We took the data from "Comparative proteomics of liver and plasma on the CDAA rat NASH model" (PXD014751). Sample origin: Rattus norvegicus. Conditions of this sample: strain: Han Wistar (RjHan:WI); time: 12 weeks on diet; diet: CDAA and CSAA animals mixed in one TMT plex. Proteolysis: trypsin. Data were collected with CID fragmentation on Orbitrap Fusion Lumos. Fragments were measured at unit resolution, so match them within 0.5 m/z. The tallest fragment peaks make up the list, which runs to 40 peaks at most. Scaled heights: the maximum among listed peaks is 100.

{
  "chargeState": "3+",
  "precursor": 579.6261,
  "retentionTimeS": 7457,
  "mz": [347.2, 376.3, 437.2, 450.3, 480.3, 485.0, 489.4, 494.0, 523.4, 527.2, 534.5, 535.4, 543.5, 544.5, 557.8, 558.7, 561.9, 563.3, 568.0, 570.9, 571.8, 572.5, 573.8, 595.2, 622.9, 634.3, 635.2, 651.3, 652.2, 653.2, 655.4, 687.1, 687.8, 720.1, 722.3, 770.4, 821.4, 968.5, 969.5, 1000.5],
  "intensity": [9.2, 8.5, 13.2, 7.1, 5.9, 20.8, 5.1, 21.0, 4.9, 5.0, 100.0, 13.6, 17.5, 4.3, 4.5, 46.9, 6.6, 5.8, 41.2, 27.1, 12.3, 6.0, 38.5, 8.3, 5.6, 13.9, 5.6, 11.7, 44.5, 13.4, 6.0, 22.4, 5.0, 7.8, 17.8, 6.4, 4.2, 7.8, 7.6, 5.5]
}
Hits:
- [+229.1629]-GILAADESVGTM[+15.9949]GN[+0.9840]R (high)
Modifications: a TMT 6/10/11-plex tag on the N-terminus, oxidation on M12 and deamidation on N14
Share of listed intensity explained: 56%
Bonds covered: 7 of 14
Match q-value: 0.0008
Matched peaks: 534.5 b9-H2O^2 | 652.2 y6 | 573.8 precursor-H2O^3 | 687.1 b12-H2O^2 | 494.0 y4 or b8^2 | 485.0 b8-H2O^2 | 543.5 b9^2 | 634.3 y6-H2O | 653.2 y6 isotope | 347.2 y3 | 376.3 y7^2 | 595.2 y5 | 968.5 b8-H2O | 450.3 b7^2 | 770.4 b6 | 655.4 b5